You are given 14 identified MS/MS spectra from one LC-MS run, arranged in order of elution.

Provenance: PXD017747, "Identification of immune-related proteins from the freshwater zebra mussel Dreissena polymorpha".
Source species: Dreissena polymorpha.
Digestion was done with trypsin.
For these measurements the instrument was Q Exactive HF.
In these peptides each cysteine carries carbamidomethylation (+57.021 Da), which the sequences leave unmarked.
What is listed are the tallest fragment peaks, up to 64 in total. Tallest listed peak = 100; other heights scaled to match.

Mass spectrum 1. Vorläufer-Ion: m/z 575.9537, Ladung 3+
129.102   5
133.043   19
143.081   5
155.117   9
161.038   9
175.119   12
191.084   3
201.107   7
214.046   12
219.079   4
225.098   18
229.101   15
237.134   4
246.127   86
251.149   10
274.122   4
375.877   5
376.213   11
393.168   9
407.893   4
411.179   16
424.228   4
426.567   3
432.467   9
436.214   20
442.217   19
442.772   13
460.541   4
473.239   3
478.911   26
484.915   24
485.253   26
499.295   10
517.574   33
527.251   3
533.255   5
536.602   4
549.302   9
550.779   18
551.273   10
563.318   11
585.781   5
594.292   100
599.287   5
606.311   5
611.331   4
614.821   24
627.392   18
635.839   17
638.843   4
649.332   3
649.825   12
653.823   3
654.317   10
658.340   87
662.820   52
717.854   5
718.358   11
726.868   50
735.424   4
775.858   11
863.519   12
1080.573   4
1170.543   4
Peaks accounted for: y5+ = 627.392, y9++ = 549.302, y10++ +M = 614.821, y11++ +S = 658.340, y12++ +H = 726.868, y12+++ = 484.915, b2+ +CL = 274.122, b3+ +H = 411.179, y1-H2O+ = 129.102, y7-NH3+ = 863.519, y9-NH3+ = 1080.573, y10-NH3++ = 606.311, y11-H2O++ = 649.332, y11-NH3++ = 649.825, y12-NH3++ = 718.358, b3-H2O+ = 393.168, a1+ = 133.043, a2+ = 246.127, y12+++ 13C = 485.253
Interpretation: CLHSMGCPRPVQRK - 90%
Chemical formula: C70H120N26O19S3; Bonds covered: 5 of 13

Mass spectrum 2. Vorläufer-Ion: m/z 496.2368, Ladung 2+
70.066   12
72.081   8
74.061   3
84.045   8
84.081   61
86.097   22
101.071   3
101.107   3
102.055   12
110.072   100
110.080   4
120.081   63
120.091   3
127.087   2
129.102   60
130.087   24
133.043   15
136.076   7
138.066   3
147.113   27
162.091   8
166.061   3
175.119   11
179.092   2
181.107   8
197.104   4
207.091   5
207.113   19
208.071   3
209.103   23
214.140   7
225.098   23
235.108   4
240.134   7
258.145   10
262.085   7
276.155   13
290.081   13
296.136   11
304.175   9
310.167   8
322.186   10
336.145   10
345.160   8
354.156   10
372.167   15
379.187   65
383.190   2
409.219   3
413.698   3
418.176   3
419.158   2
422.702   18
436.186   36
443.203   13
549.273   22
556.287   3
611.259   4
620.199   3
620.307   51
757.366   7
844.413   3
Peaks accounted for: y1+ +K = 147.113, y2+ +E = 276.155, y3+ +C = 436.186, y4+ +I = 549.273, y5+ +A = 620.307, y6+ +H = 757.366, y6++ = 379.187, y7++ +S = 422.702, b2+ +FS = 235.108, b3+ +H = 372.167, b4+ +A = 443.203, b5+ +I = 556.287, y1-H2O+ = 129.102, y1-NH3+ = 130.087, y2-H2O+ = 258.145, y3-H2O+ = 418.176, y3-NH3+ = 419.158, y7-H2O++ = 413.698, b3-H2O+ = 354.156, a2+ = 207.113, int(HA-CO) = 181.107, int(SH-CO) = 197.104, int(HA) = 209.103, int(SH) = 225.098, int(CE-CO) = 262.085, int(CE) = 290.081, int(SHA) = 296.136, int(HAI) = 322.186, int(AIC) = 345.160, int(SHAI) = 409.219, imm. E-H2O = 84.045, imm. K-NH3 = 84.081, imm. L/I = 86.097, imm. K = 101.107, imm. E = 102.055, imm. H = 110.072, imm. F = 120.081, imm. C(cam) = 133.043
Interpretation: FSHAICEK - 99%
Chemical formula: C43H66N12O13S; Bonds covered: 7 of 7

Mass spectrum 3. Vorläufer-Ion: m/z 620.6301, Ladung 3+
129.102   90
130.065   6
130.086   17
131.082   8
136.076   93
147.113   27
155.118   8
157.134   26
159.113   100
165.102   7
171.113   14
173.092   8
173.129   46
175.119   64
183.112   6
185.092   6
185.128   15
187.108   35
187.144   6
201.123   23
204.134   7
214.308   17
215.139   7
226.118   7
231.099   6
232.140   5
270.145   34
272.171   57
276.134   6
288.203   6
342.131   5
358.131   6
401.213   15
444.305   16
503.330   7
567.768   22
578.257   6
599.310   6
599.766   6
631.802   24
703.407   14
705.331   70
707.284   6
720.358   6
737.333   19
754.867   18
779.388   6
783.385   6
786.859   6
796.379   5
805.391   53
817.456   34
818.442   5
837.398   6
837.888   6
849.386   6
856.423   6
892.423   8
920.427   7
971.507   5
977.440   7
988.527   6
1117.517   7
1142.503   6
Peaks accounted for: y1+ +R = 175.119, y2+ +L = 288.203, y3+ +R = 444.305, y10++ = 599.766, y12++ +FQ = 737.333, y14++ +TV = 837.398, b2+ +SV = 187.108, y8-NH3+ = 977.440, y10-CH4SO++ = 567.768, y12-CH4SO++ = 705.331, y14-CH4SO++ = 805.391, b3-H2O+ = 270.145, b8-NH3+ = 849.386, a2+ = 159.113
Interpretation: SVTVFQGM[+15.9949]SSCTDRLR - 90%
Chemical formula: C75H126N24O27S2; Bonds covered: 6 of 15

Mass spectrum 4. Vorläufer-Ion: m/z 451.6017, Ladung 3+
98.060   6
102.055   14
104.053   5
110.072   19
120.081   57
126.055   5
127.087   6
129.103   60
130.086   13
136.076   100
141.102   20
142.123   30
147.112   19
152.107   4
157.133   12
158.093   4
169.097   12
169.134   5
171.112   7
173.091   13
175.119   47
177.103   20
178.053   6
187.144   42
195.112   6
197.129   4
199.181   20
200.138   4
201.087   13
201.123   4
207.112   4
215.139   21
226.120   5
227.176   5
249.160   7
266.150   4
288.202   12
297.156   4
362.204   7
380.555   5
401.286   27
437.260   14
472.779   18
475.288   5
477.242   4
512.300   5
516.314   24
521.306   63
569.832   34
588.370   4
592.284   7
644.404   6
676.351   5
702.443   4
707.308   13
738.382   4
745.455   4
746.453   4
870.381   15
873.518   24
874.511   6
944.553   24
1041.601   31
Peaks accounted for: y1+ +R = 175.119, y2+ +L = 288.202, y3+ +I = 401.286, y4+ +D = 516.314, y5+ +K = 644.404, y6+ +T = 745.455, y8+ +GA = 873.518, y8++ = 437.260, y9+ +A = 944.553, y9++ = 472.779, y10+ +P = 1041.601, y10++ = 521.306, y11++ +P = 569.832, b2+ +IT = 215.139, y1-NH3+ = 158.093, y10-H2O++ = 512.300, b2-H2O+ = 197.129, a2+ = 187.144, int(PA-CO) = 141.102, int(PA) = 169.097, int(AT) = 173.091, int(PP) = 195.112, int(IL-CO) = 199.181, int(PAG) = 226.120, int(IL) = 227.176, int(PPA) = 266.150, int(PAGA) = 297.156
Interpretation: ITPPAGATKDILR - 99%
Chemical formula: C60H105N17O18; Bonds covered: 10 of 12

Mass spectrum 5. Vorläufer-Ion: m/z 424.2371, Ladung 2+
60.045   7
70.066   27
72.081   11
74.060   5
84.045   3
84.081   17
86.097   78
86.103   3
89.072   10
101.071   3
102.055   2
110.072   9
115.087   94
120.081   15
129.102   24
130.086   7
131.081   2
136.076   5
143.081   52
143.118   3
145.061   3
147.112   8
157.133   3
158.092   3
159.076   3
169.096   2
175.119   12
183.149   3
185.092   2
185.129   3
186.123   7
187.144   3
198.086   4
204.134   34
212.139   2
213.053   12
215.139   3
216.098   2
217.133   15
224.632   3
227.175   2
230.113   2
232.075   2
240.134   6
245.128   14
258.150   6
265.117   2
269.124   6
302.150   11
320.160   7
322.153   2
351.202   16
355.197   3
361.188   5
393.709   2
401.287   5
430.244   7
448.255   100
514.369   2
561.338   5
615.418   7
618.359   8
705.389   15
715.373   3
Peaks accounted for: y1+ +K = 147.112, y2+ +G = 204.134, y3+ +F = 351.202, y4+ +P = 448.255, y4++ = 224.632, y5+ +L = 561.338, y6+ +G = 618.359, y7+ +S = 705.389, b2+ +AA = 143.081, b3+ +S = 230.113, y1-H2O+ = 129.102, y1-NH3+ = 130.086, y2-H2O+ = 186.123, y4-H2O+ = 430.244, b4-H2O+ = 269.124, a2+ = 115.087, int(AS-CO) = 131.081, int(SG) = 145.061, int(AS) = 159.076, int(ASG-H2O) = 198.086, int(ASG) = 216.098, int(PF-CO) = 217.133, int(PF) = 245.128, int(PFG) = 302.150, int(SGLP) = 355.197, imm. S = 60.045, imm. P = 70.066, imm. K-NH3 = 84.081, imm. L/I = 86.097, imm. F = 120.081
Interpretation: AASGLPFGK - 99%
Chemical formula: C39H62N10O11; Bonds covered: 7 of 8

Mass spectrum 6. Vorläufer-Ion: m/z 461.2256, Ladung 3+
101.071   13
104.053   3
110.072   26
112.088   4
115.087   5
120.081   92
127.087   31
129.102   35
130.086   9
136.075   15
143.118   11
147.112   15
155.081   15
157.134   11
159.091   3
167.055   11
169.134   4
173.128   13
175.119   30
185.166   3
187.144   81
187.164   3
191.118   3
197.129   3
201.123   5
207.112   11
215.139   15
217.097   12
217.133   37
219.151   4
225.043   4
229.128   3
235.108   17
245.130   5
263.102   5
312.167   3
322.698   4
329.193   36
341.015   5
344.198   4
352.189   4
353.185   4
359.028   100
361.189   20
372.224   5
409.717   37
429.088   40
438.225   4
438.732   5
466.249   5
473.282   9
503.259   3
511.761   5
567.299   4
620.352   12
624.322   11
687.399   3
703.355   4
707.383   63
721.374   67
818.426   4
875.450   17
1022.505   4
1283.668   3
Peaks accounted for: y1+ +R = 175.119, y3+ +PG = 329.193, y4+ +H = 466.249, y5+ +T = 567.299, y6+ +G = 624.322, y7+ +P = 721.374, y7++ = 361.189, y8+ +P = 818.426, y8++ = 409.717, y9+ +G = 875.450, y9++ = 438.225, y10+ +F = 1022.505, y10++ = 511.761, b2+ +FD = 263.102, y3-NH3+ = 312.167, y7-H2O+ = 703.355, y7-H2O++ = 352.189, a2+ = 235.108, imm. H = 110.072, imm. R-NH3 = 112.088, imm. F = 120.081
Interpretation: FDPFGPPGTHPGR - 99%
Chemical formula: C64H88N18O17; Bonds covered: 10 of 12

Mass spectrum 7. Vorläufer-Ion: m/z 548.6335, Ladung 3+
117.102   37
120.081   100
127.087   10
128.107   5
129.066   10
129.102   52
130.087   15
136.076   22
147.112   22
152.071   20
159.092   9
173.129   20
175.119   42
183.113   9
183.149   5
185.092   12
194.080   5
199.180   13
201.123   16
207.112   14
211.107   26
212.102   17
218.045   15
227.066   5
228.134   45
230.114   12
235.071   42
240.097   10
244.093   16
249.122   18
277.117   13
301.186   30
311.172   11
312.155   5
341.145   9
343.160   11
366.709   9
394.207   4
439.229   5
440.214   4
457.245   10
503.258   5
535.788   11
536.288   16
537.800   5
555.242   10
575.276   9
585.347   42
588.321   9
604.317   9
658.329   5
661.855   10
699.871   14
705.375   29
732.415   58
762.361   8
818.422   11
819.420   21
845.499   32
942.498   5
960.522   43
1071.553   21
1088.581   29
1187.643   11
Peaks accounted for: y1+ +K = 147.112, y3+ +PG = 301.186, y6+ +GRA = 585.347, y7+ +F = 732.415, y7++ = 366.709, y8+ +L = 845.499, y9+ +D = 960.522, y10+ +Q = 1088.581, y11+ +V = 1187.643, b2+ +VQ = 228.134, b4+ +QT = 457.245, y1-H2O+ = 129.102, y1-NH3+ = 130.087, y10-NH3+ = 1071.553, y10-H2O++ = 535.788, y10-NH3++ = 536.288, y13-H2O++ = 699.871, b2-NH3+ = 211.107, b4-H2O+ = 439.229, b4-NH3+ = 440.214, int(TV-CO) = 173.129, int(TV-H2O) = 183.113, int(TV) = 201.123, int(QT-H2O) = 212.102, int(QT) = 230.114, int(QD) = 244.093, int(VQD) = 343.160, imm. F = 120.081
Interpretation: VQQTVQDLFGRAPGK - 99%
Chemical formula: C72H118N22O22; Bonds covered: 9 of 14

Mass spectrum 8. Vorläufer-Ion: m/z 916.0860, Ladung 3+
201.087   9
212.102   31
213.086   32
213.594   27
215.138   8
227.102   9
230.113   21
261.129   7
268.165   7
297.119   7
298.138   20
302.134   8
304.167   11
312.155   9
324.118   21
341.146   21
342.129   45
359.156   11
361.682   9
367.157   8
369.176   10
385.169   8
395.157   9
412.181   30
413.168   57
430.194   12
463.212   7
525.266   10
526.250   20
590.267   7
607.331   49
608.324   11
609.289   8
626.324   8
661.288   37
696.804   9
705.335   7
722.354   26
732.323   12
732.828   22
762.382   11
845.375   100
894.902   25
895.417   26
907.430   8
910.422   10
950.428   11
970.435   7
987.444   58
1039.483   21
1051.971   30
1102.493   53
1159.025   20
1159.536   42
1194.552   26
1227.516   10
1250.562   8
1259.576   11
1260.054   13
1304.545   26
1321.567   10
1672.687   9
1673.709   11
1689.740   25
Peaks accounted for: y4+ = 607.331, y5+ +D = 722.354, y5++ = 361.682, y10+ = 1321.567, y10++ = 661.288, y11++ +A = 696.804, y12++ +A = 732.323, y14+ +PE = 1689.740, y14++ = 845.375, y15++ +V = 894.902, y17++ +GQ = 987.444, y18++ +E = 1051.971, y19++ +T = 1102.493, y20++ +L = 1159.025, y21++ +A = 1194.552, b2+ +QT = 230.113, b3+ +E = 359.156, b4+ +A = 430.194, y5-NH3+ = 705.335, y10-NH3+ = 1304.545, y16-NH3++ = 950.428, y22-NH3++ = 1250.562, b2-H2O+ = 212.102, b2-NH3+ = 213.086, b3-H2O+ = 341.146, b3-NH3+ = 342.129, b4-H2O+ = 412.181, b4-NH3+ = 413.168, b5-H2O+ = 525.266, b5-NH3+ = 526.250, p-NH3+++ = 910.422, int(EA) = 201.087, int(LT) = 215.138, int(PE) = 227.102, int(PEA) = 298.138, int(TEA) = 302.134, int(PEAA) = 369.176, y20++ 13C = 1159.536
Interpretation: QTEALTEGQVPEAAPEEEDDFRER - 99%
Chemical formula: C114H176N32O47; Bonds covered: 13 of 23

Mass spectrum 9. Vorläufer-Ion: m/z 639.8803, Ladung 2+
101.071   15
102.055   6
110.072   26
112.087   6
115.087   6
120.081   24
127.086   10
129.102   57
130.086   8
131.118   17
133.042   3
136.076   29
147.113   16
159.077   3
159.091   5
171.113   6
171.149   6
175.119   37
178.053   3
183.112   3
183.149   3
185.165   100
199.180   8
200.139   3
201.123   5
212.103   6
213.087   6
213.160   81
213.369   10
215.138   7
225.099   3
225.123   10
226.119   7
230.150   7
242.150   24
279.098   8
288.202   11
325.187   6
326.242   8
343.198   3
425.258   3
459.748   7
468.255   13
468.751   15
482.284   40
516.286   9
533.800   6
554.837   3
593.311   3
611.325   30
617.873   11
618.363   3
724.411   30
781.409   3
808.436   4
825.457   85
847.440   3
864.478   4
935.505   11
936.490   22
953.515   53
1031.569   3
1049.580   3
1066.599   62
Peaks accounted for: y1+ +R = 175.119, y2+ +L = 288.202, y3+ +H = 425.258, y4+ +G = 482.284, y5+ +E = 611.325, y6+ +L = 724.411, y7+ +T = 825.457, y8+ +Q = 953.515, y9+ +L = 1066.599, y9++ = 533.800, b2+ +VI = 213.160, b3+ +L = 326.242, y5-H2O+ = 593.311, y7-NH3+ = 808.436, y8-H2O+ = 935.505, y8-NH3+ = 936.490, y8-H2O++ = 468.255, y8-NH3++ = 468.751, y9-NH3+ = 1049.580, a2+ = 185.165, int(TL) = 215.138, int(LQ) = 242.150, int(LQT-H2O) = 325.187, int(LQT) = 343.198, imm. Q = 101.071, imm. E = 102.055, imm. H = 110.072, imm. R-NH3 = 112.087
Interpretation: VILQTLEGHLR - 99%
Chemical formula: C57H99N17O16; Bonds covered: 9 of 10

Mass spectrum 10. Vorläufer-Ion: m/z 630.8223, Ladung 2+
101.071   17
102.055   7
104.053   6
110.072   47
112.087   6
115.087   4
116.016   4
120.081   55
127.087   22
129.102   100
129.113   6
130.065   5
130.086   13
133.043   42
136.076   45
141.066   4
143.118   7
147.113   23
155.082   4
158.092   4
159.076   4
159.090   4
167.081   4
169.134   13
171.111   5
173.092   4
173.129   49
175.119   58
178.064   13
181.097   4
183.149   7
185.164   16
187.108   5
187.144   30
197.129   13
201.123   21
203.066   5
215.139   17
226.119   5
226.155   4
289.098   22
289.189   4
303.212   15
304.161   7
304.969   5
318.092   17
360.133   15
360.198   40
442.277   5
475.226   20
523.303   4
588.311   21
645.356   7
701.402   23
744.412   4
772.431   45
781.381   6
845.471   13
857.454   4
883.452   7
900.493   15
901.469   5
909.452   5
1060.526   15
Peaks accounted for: y1+ +R = 175.119, y3+ +GQ = 360.198, y4+ +D = 475.226, y5+ +L = 588.311, y6+ +L = 701.402, y7+ +A = 772.431, y8+ +Q = 900.493, y9+ +C = 1060.526, b2+ +SL = 201.123, y1-NH3+ = 158.092, a2+ = 173.129, int(CQA) = 360.133, imm. Q = 101.071, imm. R-NH3 = 112.087, imm. R = 129.113, imm. C(cam) = 133.043
Interpretation: SLCQALLDGQR - 99%
Chemical formula: C51H89N17O18S; Bonds covered: 8 of 10

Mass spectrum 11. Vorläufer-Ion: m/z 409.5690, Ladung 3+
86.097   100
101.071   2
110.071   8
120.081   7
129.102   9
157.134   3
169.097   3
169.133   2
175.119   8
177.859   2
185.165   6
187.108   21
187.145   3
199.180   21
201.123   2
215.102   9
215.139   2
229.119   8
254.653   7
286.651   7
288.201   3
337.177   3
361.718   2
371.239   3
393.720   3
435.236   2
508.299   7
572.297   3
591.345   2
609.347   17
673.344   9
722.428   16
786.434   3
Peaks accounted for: y1+ +R = 175.119, y2+ +L = 288.201, y3+ +M[+15.9949] = 435.236, y4+ +H = 572.297, y4++ = 286.651, y5+ +T = 673.344, y5++ = 337.177, y6+ +L = 786.434, y6++ = 393.720, y3-CH4SO+ = 371.239, y4-CH4SO+ = 508.299, y4-CH4SO++ = 254.653, y5-CH4SO+ = 609.347, y6-CH4SO+ = 722.428, y6-CH4SO++ = 361.718, a2+ = 199.180, int(DV-CO) = 187.108, int(LT-CO) = 187.145, int(LD-CO) = 201.123, int(DV) = 215.102, int(LT) = 215.139, int(LD) = 229.119, imm. L/I = 86.097, imm. H = 110.071
Interpretation: ILDVLTHM[+15.9949]LR - 98%
Chemical formula: C54H95N15O15S; Bonds covered: 6 of 9

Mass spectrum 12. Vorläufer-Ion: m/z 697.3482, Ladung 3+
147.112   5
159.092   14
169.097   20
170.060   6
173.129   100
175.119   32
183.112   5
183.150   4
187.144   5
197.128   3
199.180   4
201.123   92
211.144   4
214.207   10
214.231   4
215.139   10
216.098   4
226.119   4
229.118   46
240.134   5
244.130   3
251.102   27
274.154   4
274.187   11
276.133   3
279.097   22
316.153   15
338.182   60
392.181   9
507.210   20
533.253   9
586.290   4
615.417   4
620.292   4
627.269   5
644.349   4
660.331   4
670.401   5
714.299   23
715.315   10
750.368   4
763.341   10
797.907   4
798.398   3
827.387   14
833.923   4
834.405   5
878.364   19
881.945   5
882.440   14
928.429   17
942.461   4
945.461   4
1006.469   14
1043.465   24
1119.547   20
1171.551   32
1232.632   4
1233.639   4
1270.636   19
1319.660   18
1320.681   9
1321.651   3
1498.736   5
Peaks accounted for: y1+ +R = 175.119, y2+ +Y = 338.182, y5+ +SSD = 627.269, y6+ +S = 714.299, y7+ +I = 827.387, y8+ +T = 928.429, y9+ +D = 1043.465, y10+ +K = 1171.551, y10++ = 586.290, y11+ +V = 1270.636, y13+ +DI = 1498.736, y16++ +DYI = 945.461, b2+ +TV = 201.123, b3+ +D = 316.153, y14-NH3++ = 797.907, b2-H2O+ = 183.112, a2+ = 173.129, int(TI-CO) = 187.144, int(TI-H2O) = 197.128, int(TI) = 215.139, int(ID) = 229.118, int(KD) = 244.130, int(DY-CO) = 251.102, int(DY) = 279.097, int(DYI) = 392.181, int(DYID) = 507.210
Interpretation: TVDYIDIVKDTISSSDYR - 99%
Chemical formula: C91H144N22O34; Bonds covered: 12 of 17

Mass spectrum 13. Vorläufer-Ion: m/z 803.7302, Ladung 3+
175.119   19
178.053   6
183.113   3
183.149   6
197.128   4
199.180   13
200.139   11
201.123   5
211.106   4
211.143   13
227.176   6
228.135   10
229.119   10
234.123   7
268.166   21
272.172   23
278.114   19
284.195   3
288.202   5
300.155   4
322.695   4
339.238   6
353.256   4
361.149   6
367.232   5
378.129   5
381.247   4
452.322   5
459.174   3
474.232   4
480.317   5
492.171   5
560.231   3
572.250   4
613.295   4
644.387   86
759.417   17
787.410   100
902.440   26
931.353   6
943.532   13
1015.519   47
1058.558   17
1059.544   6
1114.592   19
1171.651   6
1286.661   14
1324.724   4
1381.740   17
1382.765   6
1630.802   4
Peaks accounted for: y1+ +R = 175.119, y2+ +P = 272.172, y5+ +PFK = 644.387, y5++ = 322.695, y6+ +D = 759.417, y8+ +AI = 943.532, y9+ +D = 1058.558, y10+ +L = 1171.651, y11+ +D = 1286.661, y18++ = 1059.544, y12-H2O+ = 1381.740, int(LDA) = 300.155, int(FDD) = 378.129, int(DDID) = 459.174, int(NFDD) = 492.171
Interpretation: GAYNINFDDIDLDAIDPFKPR - 90%
Chemical formula: C109H161N27O35; Bonds covered: 9 of 20

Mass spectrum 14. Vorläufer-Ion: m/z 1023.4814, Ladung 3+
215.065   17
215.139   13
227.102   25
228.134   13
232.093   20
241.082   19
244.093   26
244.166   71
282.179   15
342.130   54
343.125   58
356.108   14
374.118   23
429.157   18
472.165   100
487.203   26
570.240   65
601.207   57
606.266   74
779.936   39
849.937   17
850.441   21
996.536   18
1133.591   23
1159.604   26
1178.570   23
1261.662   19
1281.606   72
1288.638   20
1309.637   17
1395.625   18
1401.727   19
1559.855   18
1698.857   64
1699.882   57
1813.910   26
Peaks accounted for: y9+ = 996.536, y10+ +Y = 1159.604, y11+ +E = 1288.638, y12+ +L = 1401.727, y15+ +PEA = 1698.857, y15++ = 849.937, y16+ +D = 1813.910, b2+ +[+42.0106]-GD = 215.065, b3+ +Q = 343.125, b4+ +E = 472.165, b5+ +E = 601.207, int(PED) = 342.130, int(SPED) = 429.157, int(PEDID) = 570.240, y15++ 13C = 850.441
Interpretation: [+42.0106]-GDQEEISPEDIDPEALEYAHELQSLAK - 90%
Chemical formula: C132H202N32O52; Bonds covered: 10 of 26